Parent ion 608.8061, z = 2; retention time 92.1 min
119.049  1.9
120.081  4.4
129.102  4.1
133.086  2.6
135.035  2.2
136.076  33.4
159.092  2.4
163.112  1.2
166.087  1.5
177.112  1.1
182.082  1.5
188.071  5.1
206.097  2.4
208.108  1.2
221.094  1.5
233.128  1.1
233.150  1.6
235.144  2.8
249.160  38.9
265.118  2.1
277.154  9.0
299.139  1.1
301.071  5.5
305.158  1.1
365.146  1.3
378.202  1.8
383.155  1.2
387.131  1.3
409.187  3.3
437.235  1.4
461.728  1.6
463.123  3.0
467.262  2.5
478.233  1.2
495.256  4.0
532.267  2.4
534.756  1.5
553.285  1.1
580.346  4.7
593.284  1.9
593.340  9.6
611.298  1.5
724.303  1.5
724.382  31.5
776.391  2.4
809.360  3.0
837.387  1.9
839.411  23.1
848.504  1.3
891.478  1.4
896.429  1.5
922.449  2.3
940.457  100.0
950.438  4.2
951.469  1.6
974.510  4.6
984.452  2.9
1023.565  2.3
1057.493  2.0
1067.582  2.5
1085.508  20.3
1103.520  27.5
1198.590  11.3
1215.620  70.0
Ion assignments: 233.15 y2 | 593.34 y5 | 724.38 y6 | 839.41 y7 | 940.46 y8 | 1103.52 y9 | 277.15 b2 | 378.20 b3 | 837.39 b7 | 984.45 b8 | 1085.51 b9 | 922.45 y8-H2O | 461.73 y8-H2O^2 | 249.16 a2 | 265.12 int YT | 120.08 F immonium | 136.08 Y immonium
Best match: IYTDMGRFTI
Chance of being right: 99%
PTMs: none
Precursor error: +1.5 ppm
Intensity explained: 63%
Bond coverage: 8 of 9
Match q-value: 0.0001
Neutral mass: 1215.598 Da
Residues whose order the peaks leave open: G6-R7

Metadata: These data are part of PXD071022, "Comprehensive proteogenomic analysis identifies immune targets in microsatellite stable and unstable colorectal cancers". Sample source (organism): Homo sapiens. Sample details: material: primary tumor tissue (colon); clinical group: colorectal adenocarcinoma; extract: HLA class I peptides (W6/32 immunoprecipitation). The analysis was done without digesting the sample with a protease. Analysis was carried out on Orbitrap Ascend.